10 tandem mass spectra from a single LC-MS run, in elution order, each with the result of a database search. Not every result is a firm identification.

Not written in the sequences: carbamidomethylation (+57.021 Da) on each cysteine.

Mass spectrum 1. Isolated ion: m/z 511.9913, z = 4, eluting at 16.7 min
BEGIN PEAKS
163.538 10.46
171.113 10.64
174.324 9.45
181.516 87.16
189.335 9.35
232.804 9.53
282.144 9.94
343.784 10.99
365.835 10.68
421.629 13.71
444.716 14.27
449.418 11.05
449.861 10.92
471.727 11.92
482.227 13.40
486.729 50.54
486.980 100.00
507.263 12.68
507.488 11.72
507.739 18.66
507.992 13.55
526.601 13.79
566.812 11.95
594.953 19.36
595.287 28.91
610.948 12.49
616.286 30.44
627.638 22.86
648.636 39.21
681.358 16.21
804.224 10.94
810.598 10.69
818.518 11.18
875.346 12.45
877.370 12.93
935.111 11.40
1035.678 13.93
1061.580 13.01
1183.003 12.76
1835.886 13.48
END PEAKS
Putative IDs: unidentified

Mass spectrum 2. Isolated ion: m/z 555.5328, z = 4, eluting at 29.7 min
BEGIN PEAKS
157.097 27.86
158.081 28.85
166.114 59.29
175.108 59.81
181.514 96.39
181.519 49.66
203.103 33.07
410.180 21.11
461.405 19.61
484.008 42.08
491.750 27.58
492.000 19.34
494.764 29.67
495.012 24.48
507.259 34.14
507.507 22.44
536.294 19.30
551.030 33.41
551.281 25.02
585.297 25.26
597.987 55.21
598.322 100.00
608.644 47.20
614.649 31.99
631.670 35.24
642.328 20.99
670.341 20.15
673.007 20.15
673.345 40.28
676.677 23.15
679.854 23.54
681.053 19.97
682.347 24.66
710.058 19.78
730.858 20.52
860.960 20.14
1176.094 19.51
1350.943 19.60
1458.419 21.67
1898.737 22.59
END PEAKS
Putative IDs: not identified

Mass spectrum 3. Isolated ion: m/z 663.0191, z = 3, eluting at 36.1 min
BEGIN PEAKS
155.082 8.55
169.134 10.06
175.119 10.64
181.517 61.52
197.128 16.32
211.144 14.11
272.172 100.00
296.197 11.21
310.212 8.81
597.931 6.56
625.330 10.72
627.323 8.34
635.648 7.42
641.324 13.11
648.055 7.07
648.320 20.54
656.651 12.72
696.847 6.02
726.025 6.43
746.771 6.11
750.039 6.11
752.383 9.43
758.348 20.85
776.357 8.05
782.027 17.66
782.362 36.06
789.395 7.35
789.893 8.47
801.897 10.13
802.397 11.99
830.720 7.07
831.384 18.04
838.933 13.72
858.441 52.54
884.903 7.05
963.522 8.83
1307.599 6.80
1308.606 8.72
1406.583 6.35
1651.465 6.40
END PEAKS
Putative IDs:
1) IPVVWDEQHIGKTPDPR | 80%
Fragment annotation:
y1	175.119
b2	211.144
y2	272.172
internal-PVV	296.197
b3	310.212
y12 2+	696.847
y13 2+	789.893
b15 2+	858.441

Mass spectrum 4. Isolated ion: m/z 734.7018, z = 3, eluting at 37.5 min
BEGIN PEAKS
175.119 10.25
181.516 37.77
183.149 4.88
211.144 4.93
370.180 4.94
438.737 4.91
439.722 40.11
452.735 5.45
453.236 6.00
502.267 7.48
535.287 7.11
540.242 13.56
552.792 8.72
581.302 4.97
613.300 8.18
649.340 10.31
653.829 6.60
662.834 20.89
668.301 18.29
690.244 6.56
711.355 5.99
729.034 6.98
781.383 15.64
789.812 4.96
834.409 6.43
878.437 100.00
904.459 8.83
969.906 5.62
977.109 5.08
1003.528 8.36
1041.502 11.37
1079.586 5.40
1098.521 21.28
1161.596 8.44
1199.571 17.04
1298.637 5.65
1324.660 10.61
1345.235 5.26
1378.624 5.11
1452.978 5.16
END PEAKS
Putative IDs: unknown

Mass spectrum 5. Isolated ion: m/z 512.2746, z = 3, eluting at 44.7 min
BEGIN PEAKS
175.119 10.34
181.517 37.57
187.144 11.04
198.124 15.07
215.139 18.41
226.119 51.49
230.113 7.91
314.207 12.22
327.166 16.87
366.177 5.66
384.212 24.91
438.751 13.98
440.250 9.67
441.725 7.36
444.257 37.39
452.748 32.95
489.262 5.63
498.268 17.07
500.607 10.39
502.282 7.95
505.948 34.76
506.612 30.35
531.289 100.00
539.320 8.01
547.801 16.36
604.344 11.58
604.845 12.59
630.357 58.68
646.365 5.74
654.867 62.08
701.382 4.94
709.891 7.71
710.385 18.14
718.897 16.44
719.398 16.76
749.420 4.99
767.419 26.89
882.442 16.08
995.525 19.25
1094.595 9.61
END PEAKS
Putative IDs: no reliable match

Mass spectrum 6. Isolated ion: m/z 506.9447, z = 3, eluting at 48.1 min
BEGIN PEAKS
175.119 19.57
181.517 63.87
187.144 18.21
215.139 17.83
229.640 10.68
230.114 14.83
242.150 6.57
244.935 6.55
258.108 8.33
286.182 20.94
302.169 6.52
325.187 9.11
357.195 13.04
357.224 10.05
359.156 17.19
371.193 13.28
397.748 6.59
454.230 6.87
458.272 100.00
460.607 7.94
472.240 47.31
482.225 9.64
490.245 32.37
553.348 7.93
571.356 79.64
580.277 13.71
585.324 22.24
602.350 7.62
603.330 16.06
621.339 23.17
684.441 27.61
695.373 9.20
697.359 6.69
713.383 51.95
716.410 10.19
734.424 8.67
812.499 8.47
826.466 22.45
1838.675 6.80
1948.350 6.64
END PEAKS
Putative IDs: no confident match

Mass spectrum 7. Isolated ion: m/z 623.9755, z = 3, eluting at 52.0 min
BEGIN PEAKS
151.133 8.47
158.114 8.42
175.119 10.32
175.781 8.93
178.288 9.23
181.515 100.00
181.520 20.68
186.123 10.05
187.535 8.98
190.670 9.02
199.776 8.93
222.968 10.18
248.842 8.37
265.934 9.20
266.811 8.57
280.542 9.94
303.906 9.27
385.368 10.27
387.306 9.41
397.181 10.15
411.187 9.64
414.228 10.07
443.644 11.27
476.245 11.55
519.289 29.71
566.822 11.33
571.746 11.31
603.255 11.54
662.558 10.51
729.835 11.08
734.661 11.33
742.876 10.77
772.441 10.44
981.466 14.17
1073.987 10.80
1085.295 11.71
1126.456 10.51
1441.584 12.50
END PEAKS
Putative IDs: no peptide assigned

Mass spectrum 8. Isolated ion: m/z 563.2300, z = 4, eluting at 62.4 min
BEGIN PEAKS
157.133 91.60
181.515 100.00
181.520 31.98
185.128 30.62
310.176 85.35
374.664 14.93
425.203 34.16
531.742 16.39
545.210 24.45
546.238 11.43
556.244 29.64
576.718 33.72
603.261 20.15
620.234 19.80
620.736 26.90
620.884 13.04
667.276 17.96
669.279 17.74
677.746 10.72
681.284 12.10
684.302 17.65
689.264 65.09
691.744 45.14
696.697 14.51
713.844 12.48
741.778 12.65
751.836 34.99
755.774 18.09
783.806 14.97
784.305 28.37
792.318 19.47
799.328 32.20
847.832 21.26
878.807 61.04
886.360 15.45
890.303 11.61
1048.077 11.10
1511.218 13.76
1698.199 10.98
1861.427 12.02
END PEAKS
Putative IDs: unknown

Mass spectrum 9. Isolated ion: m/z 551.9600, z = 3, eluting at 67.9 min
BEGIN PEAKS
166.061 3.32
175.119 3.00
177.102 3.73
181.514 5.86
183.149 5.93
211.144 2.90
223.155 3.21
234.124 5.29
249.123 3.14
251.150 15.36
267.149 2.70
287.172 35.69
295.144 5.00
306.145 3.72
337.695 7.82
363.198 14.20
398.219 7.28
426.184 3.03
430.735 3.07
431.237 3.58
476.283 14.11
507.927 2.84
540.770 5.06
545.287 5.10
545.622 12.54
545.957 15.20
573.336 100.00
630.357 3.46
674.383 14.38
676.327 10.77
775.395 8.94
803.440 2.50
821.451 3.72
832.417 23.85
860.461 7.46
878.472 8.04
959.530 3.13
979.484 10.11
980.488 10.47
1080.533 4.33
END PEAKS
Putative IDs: unidentified

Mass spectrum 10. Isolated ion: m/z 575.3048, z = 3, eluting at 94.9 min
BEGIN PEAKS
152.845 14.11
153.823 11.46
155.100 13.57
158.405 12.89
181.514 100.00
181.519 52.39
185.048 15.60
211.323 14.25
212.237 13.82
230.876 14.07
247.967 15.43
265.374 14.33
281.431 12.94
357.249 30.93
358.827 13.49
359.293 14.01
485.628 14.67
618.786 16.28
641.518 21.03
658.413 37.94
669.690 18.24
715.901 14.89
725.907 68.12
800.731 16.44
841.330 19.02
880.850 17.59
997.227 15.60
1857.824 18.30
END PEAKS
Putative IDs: unassigned

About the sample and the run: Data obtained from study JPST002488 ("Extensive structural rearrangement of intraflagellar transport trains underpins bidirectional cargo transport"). The sample analysed here came from Chlamydomonas reinhardtii. The digesting enzyme was trypsin. Instrument used: Orbitrap Eclipse.